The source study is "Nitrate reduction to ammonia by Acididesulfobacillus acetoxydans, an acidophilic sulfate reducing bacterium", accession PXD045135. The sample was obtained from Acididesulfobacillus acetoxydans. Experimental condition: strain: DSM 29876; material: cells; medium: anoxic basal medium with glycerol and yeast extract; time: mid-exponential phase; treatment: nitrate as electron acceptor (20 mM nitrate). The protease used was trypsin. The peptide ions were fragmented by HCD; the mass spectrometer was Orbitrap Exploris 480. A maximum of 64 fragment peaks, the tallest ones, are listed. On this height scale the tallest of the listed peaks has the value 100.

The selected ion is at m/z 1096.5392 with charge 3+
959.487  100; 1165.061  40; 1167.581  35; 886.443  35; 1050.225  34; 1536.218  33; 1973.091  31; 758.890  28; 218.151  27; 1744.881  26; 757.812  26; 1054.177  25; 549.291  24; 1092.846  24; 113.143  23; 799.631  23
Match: EVMLGIRPEFINDDAAFMAAHPDWTLEAK
Estimated confidence: 60%
Also possible: -
Assignments:
ion	m/z
y8	959.487
b21²⁺	1165.061
y10	1167.581
b16²⁺	886.443
y2	218.151